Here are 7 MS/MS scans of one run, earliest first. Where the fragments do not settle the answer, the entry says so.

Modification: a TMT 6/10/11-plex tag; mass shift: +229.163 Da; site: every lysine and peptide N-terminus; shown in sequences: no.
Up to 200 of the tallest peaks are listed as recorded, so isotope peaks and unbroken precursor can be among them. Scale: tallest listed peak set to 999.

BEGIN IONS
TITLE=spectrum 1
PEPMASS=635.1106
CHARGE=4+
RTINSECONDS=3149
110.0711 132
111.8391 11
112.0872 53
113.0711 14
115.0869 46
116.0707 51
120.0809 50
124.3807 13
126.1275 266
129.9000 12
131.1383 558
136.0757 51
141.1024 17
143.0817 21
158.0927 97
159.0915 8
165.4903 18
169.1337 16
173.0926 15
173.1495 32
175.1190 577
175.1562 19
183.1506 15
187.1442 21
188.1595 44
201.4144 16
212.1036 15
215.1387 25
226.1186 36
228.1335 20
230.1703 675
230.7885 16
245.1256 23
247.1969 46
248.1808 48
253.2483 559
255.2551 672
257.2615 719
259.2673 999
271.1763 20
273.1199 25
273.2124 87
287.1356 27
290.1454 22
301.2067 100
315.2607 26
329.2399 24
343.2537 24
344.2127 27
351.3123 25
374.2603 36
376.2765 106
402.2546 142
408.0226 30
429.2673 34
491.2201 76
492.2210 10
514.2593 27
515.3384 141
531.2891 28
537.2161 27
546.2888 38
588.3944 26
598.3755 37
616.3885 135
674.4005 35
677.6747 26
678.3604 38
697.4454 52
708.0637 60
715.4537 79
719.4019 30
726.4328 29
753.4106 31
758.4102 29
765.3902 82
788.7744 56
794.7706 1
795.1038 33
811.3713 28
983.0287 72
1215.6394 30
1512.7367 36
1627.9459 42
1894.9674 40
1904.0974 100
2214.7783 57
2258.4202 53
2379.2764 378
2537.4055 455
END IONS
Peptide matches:
1) ATLTVLKSNDRNSFNLER with an M+1 precursor (low, 55%)
2) ATLTVLKSNDRN(+0.98)SFNLER (very low, 35%)
3) ATLTVLKSN(+0.98)DRNSFNLER (very low, 10%)
Annotated peaks for the leading candidate: cleaved tag 230.1703; y1 175.1190; reporter 131.1383; reporter 126.1275; b2 402.2546; b3 515.3384; b4 616.3885; b1 301.2067; y1-NH3 158.0927; a1 273.2124; y6 765.3902; b5 715.4537; imm. R-NH3 112.0872; b5-H2O 697.4454; imm. F 120.0809; y5 678.3604; b4-H2O 598.3755; a2 374.2603; y4 531.2891; y4-NH3 514.2593; y2-NH3 287.1356; a4 588.3944

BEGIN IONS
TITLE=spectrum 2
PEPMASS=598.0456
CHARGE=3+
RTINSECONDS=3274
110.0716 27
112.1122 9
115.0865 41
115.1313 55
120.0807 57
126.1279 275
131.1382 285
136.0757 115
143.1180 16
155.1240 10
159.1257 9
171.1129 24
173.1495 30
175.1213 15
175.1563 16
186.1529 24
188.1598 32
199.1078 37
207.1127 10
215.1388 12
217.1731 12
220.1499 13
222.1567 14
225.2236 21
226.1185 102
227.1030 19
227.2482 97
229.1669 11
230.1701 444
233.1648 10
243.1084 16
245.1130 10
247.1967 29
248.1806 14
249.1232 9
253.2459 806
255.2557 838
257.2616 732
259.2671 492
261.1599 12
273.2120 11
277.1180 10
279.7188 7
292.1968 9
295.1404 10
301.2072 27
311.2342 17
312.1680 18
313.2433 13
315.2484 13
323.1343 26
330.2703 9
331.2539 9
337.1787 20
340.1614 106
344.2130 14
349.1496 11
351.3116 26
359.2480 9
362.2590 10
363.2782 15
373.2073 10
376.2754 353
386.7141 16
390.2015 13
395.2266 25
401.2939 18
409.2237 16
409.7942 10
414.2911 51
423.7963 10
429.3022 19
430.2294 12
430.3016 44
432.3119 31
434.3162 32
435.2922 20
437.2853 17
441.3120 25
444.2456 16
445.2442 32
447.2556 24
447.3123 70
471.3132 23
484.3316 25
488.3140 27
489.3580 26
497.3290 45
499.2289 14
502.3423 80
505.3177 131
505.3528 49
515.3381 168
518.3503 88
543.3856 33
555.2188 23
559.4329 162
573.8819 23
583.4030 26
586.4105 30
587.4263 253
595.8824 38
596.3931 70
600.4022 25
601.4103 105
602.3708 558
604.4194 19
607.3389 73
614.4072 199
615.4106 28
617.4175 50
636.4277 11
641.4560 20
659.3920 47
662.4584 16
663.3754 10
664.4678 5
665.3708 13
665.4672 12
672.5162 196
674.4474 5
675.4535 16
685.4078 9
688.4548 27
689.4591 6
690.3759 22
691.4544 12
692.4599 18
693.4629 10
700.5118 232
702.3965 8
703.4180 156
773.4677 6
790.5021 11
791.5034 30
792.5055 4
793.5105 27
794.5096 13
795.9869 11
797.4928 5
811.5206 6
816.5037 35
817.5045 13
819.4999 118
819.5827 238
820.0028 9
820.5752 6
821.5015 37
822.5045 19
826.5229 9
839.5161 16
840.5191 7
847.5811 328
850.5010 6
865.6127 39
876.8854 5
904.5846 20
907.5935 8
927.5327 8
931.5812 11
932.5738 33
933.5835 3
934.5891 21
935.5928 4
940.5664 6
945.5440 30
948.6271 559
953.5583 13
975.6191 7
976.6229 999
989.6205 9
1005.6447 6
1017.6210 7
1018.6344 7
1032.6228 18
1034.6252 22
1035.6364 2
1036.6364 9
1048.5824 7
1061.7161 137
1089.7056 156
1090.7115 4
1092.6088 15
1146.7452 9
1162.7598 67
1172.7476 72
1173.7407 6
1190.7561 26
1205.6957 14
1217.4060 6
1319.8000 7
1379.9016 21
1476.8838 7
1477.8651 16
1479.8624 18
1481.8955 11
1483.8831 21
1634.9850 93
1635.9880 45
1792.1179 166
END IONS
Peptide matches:
1) KLFEITPEK (very high, 99%)
Annotated peaks: b4 976.6229; a4 948.6271; y3 602.3708; cleaved tag 230.1701; y1 376.2754; b3 847.5811; reporter 131.1382; reporter 126.1279; b1 587.4263; a3 819.5827; b2 700.5118; a2 672.5162; p 1792.1179; a1 559.4329; b5 1089.7056; y4 703.4180; a5 1061.7161; y2 505.3177; b6-H2O 1172.7476; a6 1162.7598; imm. F 120.0807; b6^2+ 595.8824; y5 816.5037; y6 945.5440; b6 1190.7561; y7 1092.6088; y8 1205.6957; internal LFE 390.2015; y5 isotope 817.5045; y1-NH3 359.2480; y4-H2O 685.4078; y6-H2O 927.5327; b6-H2O isotope 1173.7407; b5 isotope 1090.7115

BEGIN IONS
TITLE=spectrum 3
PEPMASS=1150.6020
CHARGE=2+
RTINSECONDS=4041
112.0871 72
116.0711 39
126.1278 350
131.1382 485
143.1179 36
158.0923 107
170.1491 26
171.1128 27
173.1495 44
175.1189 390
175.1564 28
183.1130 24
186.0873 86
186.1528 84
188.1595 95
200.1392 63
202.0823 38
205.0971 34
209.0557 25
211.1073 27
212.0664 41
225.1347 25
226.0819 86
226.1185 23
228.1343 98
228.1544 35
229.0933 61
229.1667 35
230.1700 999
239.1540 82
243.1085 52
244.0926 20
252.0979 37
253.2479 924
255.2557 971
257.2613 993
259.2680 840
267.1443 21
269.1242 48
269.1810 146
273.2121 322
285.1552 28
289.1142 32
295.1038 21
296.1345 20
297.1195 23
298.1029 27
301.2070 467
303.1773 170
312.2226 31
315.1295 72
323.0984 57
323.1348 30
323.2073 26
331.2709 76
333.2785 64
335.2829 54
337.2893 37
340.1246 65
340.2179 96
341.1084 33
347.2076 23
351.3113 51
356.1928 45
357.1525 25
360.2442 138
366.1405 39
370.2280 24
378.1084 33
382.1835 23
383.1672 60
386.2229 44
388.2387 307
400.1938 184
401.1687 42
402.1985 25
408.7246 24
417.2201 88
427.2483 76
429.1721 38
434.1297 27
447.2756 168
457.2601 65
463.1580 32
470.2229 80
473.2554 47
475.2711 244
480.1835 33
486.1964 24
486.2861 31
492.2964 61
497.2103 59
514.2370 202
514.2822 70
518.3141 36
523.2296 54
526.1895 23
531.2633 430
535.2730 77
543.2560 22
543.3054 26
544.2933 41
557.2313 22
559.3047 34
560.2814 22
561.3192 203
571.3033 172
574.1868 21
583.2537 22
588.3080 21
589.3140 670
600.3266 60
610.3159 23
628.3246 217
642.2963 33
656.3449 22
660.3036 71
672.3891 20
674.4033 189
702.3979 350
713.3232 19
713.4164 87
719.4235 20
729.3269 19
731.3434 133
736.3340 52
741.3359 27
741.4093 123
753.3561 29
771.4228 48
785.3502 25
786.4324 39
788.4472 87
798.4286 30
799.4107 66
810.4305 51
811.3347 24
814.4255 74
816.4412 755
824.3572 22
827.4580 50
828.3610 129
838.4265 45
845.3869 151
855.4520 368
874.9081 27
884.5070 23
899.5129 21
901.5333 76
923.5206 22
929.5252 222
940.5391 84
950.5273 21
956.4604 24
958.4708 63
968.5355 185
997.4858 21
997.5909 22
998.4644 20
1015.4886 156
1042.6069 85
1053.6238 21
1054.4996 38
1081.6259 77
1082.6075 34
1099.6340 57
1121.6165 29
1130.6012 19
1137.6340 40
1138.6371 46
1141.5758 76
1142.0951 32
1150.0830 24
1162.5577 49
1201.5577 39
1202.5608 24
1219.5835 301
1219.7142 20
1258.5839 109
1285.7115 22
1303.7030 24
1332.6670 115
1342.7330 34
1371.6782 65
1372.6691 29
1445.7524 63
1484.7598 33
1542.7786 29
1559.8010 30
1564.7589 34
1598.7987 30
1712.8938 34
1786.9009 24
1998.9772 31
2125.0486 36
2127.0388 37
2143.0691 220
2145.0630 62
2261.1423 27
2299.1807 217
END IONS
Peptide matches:
1) ASSNLH(+15.99)LLGFGINAENNQR (high, 90%)
Annotated peaks: cleaved tag 230.1700; b4 589.3140; reporter 131.1382; b1 301.2070; y4 531.2633; y1 175.1189; b6 855.4520; reporter 126.1278; b5 702.3979; a1 273.2121; b2 388.2387; y11 1219.5835; b3 475.2711; a4 561.3192; y4-NH3 514.2370; a5 674.4033; b7 968.5355; y3-NH3 400.1938; b4-H2O 571.3033; y2 303.1773; a3 447.2756; y9 1015.4886; y7 845.3869; a2 360.2442; y6 731.3434; y7-NH3 828.3610; y12 1332.6670; y1-NH3 158.0923; y3 417.2201; a7 940.5391; b8 1081.6259; internal NAE 315.1295; imm. R-NH3 112.0871; y5 660.3036; b3-H2O 457.2601; y13 1445.7524; y8 958.4708; a6 827.4580; y10 1162.5577; b9 1138.6371; internal GINA 356.1928; b6-NH3 838.4265; internal NAEN 429.1721; b11 1342.7330; y5-H2O 642.2963; p-NH3^2+ 1142.0951; internal SSN 289.1142; y14 1598.7987; b9-NH3 1121.6165; internal GIN 285.1552; internal NNQ 357.1525; internal SSNL 402.1985; internal ENNQ 486.1964; b2-H2O 370.2280; internal NAE-H2O 297.1195; b10 1285.7115; b7-H2O 950.5273; a8 1053.6238; y9-H2O 997.4858; y9-NH3 998.4644

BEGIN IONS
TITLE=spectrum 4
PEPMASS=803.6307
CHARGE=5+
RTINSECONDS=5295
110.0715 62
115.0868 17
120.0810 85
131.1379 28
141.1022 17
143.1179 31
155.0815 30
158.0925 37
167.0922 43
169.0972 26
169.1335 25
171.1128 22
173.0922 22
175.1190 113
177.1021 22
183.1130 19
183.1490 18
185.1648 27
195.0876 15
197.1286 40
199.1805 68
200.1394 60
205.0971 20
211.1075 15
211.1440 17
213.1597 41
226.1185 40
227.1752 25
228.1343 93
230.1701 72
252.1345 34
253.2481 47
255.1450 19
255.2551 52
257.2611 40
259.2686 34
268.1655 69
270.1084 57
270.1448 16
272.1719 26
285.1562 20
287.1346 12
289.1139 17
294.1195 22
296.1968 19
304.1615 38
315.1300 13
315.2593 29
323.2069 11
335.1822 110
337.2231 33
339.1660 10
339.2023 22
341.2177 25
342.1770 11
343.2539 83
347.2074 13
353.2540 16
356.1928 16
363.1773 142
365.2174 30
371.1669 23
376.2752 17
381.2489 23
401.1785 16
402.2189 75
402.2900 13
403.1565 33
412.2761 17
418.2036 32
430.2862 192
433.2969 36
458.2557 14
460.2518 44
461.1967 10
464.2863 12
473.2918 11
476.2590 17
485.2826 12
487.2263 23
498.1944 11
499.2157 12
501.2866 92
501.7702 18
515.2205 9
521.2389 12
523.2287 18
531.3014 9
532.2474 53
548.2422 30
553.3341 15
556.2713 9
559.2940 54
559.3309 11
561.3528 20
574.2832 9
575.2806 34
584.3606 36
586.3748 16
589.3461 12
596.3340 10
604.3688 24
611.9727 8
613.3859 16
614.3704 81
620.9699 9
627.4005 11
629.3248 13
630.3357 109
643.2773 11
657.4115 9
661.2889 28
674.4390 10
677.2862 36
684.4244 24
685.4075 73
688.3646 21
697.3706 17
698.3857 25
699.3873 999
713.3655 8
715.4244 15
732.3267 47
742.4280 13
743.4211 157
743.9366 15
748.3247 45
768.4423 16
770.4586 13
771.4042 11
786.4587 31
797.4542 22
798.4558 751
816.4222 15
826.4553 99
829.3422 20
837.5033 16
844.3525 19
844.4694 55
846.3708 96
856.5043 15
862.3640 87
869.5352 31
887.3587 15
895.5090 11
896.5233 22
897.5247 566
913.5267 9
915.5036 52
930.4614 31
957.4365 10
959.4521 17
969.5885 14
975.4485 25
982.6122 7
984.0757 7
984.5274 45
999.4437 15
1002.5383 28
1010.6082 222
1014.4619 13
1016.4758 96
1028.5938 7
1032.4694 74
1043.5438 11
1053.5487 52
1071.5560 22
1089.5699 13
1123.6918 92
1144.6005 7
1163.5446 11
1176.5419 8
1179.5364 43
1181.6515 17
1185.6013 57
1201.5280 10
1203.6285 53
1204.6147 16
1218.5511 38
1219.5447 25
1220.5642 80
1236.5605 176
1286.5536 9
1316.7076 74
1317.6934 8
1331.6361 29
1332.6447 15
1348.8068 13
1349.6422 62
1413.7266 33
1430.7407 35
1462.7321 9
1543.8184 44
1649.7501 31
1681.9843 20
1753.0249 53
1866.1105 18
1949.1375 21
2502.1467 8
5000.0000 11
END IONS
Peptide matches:
1) LSPGDVFVIPAGHPVAINASSDLNLIGLGINAENNER with an M+1 precursor (low, 40%)
2) LSPGDVFVIPAGHPVAIN(+0.98)ASSDLNLIGLGINAENNER (very low, 25%)
3) LSPGDVFVIPAGHPVAINASSDLN(+0.98)LIGLGINAENNER (very low, 20%)
Annotated peaks for the leading candidate: b5 699.3873; b6 798.4558; b2 430.2862; internal PAGH 363.1773; y1 175.1190; y9 1016.4758; y7 846.3708; internal GLG 228.1343; imm. F 120.0810; b1 343.2539; cleaved tag 230.1701; internal PVA 268.1655; imm. H 110.0715; internal PGD 270.1084; y4 532.2474; y6 732.3267; internal PAG 226.1185; y2 304.1615; y1-NH3 158.0925; b4 584.3606; y3 418.2036; a1 315.2593; y5 661.2889; reporter 131.1379; internal LNL 341.2177; internal VIPA 381.2489; internal IPAG 339.2023; internal GIN 285.1562; y7-NH3 829.3422; y8 959.4521; b2-H2O 412.2761; y3-NH3 401.1785; internal GINA 356.1928; y9-NH3 999.4437; a6 770.4586; a2 402.2900; internal NAE 315.1300; y2-NH3 287.1346; y5-H2O 643.2773; y4-NH3 515.2205

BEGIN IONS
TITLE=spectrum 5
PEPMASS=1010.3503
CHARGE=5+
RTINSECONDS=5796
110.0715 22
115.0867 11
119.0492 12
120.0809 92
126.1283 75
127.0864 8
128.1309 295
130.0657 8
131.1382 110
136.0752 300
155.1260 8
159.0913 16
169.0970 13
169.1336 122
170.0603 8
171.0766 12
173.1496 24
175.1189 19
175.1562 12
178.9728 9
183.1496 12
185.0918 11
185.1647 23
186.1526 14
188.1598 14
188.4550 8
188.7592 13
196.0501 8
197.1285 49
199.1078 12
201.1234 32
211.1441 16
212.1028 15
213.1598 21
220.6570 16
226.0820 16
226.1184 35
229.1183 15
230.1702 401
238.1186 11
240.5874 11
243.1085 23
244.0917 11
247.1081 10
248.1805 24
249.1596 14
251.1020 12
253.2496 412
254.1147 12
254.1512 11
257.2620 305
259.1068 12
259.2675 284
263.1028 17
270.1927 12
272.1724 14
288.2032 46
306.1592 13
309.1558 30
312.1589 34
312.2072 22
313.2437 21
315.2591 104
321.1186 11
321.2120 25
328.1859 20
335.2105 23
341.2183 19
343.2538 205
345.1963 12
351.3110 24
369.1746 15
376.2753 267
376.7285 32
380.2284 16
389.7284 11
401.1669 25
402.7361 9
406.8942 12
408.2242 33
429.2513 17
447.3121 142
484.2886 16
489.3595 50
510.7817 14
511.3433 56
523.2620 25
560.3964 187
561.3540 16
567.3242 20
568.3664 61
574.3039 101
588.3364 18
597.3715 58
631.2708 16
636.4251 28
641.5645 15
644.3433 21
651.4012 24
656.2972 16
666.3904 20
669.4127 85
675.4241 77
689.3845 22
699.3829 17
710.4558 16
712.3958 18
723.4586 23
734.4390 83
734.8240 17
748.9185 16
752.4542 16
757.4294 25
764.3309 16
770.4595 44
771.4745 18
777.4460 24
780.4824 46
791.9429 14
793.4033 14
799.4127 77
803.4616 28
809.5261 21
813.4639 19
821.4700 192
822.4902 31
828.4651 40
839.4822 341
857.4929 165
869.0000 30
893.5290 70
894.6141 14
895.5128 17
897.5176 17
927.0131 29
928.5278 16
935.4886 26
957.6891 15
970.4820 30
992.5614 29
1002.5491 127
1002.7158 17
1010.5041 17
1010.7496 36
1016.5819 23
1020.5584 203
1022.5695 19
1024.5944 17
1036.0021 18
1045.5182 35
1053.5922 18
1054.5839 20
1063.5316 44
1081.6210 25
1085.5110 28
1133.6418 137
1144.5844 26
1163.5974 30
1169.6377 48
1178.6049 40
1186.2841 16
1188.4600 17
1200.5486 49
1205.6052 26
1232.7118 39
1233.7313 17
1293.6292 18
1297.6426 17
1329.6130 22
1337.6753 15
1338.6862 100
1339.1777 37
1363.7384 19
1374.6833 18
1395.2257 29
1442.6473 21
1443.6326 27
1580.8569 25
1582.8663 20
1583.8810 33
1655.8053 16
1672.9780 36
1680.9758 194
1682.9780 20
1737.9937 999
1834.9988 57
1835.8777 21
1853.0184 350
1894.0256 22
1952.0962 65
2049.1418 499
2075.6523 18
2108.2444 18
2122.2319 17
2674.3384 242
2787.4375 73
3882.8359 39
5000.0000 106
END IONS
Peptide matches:
1) LPAGTTSYLVNQDDEEDLRLVDLVIPVN(+0.98)GPGKFEAFDLAK (very high, 98%)
Annotated peaks: y12 1737.9937; y15 2049.1418; cleaved tag 230.1702; y13 1853.0184; b7-H2O 839.4822; imm. Y 136.0752; reporter 128.1309; y1 376.2753; b22 2674.3384; b1 343.2538; b8 1020.5584; y11 1680.9758; y3 560.3964; b7 857.4929; y2 447.3121; b9 1133.6418; b8-H2O 1002.5491; internal PV-CO 169.1336; reporter 131.1382; a1 315.2591; imm. F 120.0809; b5 669.4127; y4 675.4241; reporter 126.1283; b23 2787.4375; y6 893.5290; y14 1952.0962; b4 568.3664; y13-H2O 1834.9988; b3 511.3433; internal PV 197.1285; y8 1169.6377; b6 770.4595; b10 1232.7118; internal PAG 226.1184; internal DL-CO 201.1234; y5 822.4902; y13^2+ 927.0131; a8 992.5614; y16^2+ 1081.6210; b5-H2O 651.4012; internal LV-CO 185.1647; internal NQ 243.1085; internal LV 213.1598; internal LVD 328.1859; y7 1022.5695; internal FD 263.1028; internal IP 211.1441; internal RLVD 484.2886; b6-H2O 752.4542; internal PVN(+0.98)G 369.1746; internal GPG 212.1028; internal DL 229.1183; b22^2+ 1337.6753; internal PA 169.0970; internal SY 251.1020; internal IP-CO 183.1496; internal LR 270.1927; internal QD 244.0917

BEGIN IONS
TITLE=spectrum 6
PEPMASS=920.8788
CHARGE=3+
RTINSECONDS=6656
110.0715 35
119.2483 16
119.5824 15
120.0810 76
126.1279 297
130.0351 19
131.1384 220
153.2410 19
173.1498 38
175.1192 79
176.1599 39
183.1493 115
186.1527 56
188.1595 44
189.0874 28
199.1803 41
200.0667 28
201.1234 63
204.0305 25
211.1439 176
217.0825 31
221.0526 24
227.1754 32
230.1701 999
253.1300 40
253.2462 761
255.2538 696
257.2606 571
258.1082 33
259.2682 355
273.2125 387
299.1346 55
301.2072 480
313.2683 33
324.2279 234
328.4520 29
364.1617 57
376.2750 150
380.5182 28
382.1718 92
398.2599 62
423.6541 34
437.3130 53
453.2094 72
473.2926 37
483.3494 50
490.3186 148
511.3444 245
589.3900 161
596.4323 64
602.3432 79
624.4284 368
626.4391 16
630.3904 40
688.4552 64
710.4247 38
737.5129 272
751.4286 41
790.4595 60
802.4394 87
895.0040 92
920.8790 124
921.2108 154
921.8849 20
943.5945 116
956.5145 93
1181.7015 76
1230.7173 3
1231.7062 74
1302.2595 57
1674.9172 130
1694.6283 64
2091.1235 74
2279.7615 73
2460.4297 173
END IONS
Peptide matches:
1) APLLIISEDITGEALATLVVNK + a sodium ion in place of a proton (+21.982 Da) (site open) (high, 90%)
Annotated peaks: cleaved tag 230.1701; b1 301.2072; a1 273.2125; b4 624.4284; reporter 126.1279; b5 737.5129; b3 511.3444; internal PLL 324.2279; reporter 131.1384; y21 2460.4297; y3 589.3900; p^3+ isotope 921.2108; y1 376.2750; y2 490.3186; b14 1674.9172; p^3+ 920.8790; b9 1181.7015; y4 688.4552; a4 596.4323; b2 398.2599; y13^2+ 790.4595; internal PLLI 437.3130; a3 483.3494; y2-NH3 473.2926; y21^2+ 1230.7173

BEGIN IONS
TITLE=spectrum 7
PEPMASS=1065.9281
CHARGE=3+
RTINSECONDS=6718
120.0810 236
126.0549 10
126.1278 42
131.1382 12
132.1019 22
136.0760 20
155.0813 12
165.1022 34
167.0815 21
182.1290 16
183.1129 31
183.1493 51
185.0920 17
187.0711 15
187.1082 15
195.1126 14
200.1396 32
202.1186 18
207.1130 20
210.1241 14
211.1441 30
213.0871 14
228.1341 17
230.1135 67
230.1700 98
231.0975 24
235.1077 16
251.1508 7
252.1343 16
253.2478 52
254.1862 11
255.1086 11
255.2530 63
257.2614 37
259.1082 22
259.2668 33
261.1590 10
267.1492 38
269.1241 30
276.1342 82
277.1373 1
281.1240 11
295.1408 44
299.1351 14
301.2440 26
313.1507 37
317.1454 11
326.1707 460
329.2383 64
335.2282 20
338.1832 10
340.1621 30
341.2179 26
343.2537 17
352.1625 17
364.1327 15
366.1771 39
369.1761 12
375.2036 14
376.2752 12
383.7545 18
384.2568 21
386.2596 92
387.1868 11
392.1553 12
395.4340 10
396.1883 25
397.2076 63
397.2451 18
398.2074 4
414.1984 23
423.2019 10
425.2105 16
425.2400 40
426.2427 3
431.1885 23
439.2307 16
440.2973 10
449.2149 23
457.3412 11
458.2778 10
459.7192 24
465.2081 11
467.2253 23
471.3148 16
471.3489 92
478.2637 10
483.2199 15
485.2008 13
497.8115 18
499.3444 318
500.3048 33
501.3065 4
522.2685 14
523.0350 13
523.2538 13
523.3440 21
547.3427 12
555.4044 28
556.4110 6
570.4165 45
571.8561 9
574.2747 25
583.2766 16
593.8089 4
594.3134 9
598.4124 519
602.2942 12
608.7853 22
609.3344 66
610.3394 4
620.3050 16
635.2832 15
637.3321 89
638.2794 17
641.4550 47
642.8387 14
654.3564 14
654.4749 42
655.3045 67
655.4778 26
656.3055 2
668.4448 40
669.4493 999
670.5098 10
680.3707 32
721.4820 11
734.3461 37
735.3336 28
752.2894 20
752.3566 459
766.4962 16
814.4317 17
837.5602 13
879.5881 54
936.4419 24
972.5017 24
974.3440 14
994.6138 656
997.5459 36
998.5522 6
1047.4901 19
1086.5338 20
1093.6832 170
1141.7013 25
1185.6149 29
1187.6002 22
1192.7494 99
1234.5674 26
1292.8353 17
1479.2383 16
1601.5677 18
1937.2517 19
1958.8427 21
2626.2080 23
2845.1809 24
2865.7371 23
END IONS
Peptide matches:
1) VGLVAPIDVVVPPGNTGLDPSQTSFFQVL (high, 90%)
Annotated peaks: b5 669.4493; b8 994.6138; b4 598.4124; internal PID 326.1707; b3 499.3444; imm. F 120.0810; b9 1093.6832; b10 1192.7494; cleaved tag 230.1700; b2 386.2596; a3 471.3489; internal FQ 276.1342; internal QT 230.1135; b1 329.2383; internal APID 397.2076; b7 879.5881; internal PI-CO 183.1493; a5 641.4550; a4 570.4165; internal PSQ-H2O 295.1408; reporter 126.1278; internal PIDV 425.2400; internal PPGN 366.1771; internal PSQ 313.1507; internal QV-CO 200.1396; internal PGN 269.1241; internal PI 211.1441; a1 301.2440; y3-H2O 341.2179; internal PPGNT 467.2253; internal PSQT 414.1984; y1 132.1019; internal PS-H2O 167.0815; internal SF-CO 207.1130; internal QT-CO 202.1186; internal QV 228.1341; internal PS 185.0920; internal SF 235.1077; internal PPG 252.1343; b6 766.4962; internal TSFF 483.2199; internal DP 213.0871; internal PP 195.1126; internal FFQV 522.2685; internal SQT-H2O 299.1351; internal FQV 375.2036; reporter 131.1382; internal PG 155.0813; internal TGLD 387.1868; internal SQT 317.1454; internal FFQ 423.2019; internal APID isotope 398.2074; internal PIDV isotope 426.2427; internal FQ isotope 277.1373

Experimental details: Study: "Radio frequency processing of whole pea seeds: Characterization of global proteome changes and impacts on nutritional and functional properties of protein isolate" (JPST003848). Sample organism: Lathyrus oleraceus subsp. oleraceus. Yellow pea seeds were treated with radio frequency processing and the protein isolate was analysed by TMT-labelled global proteomics. Runs are fractions of two TMT plexes; the mixed conditions are labelled within each run. Sample details: material: seed protein isolate. Enzymatic digestion was performed using trypsin. The measurements were made on Q Exactive.